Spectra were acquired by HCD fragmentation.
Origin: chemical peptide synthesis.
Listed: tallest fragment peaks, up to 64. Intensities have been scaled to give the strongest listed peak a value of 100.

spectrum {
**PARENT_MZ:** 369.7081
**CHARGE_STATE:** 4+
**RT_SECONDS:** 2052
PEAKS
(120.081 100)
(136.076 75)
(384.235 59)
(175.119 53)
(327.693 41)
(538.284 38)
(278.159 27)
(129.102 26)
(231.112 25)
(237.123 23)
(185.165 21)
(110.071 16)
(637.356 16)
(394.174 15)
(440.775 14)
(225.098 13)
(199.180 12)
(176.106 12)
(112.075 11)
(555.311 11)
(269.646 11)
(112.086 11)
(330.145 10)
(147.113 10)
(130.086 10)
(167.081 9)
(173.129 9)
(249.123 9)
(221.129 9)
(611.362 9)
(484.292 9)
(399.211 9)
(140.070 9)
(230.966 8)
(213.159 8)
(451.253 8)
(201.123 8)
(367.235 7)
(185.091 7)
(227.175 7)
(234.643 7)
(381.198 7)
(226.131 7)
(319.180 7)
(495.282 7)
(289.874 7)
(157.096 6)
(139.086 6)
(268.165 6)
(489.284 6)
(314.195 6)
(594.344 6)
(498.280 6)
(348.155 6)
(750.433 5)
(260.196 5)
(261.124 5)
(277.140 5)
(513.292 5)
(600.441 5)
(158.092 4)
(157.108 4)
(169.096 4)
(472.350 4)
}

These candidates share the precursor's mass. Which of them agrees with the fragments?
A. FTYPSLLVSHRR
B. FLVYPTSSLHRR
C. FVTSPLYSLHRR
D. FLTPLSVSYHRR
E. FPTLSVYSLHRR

Which one? A, FTYPSLLVSHRR.

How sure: almost certain, 99%
Assignments:
| m/z | ion |
|---|---|
| 120.081 | immonium F |
| 136.076 | immonium Y |
| 384.235 | y6++ |
| 175.119 | y1 |
| 327.693 | y5++ |
| 538.284 | y4-NH3 |
| 278.159 | y4++ |
| 231.112 | b2-H2O |
| 185.165 | int(LV-CO) |
| 110.071 | immonium H |
| 637.356 | y5-NH3 |
| 394.174 | b3-H2O |
| 440.775 | y7++ |
| 225.098 | int(SH) |
| 199.180 | int(LL-CO) |
| 555.311 | y4 |
| 269.646 | y4-NH3++ |
| 112.086 | immonium R-NH3 |
| 330.145 | int(YPS-H2O) |
| 167.081 | int(PS-H2O) |
| 173.129 | int(SL-CO) |
| 249.123 | b2 |
| 221.129 | a2 |
| 484.292 | y8++ |
| 213.159 | int(LV) |
| 451.253 | y3-NH3 |
| 201.123 | int(SL) |
| 185.091 | int(PS) |
| 227.175 | int(LL) |
| 234.643 | y3++ |
| 381.198 | int(SHR) |
| 226.131 | y3-NH3++ |
| 319.180 | y5-NH3++ |
| 157.096 | int(PS-CO) |
| 314.195 | y2-NH3 |
| 348.155 | int(YPS) |
| 750.433 | y6-NH3 |
| 261.124 | int(YP) |
| 158.092 | y1-NH3 |
| 157.108 | y1-H2O |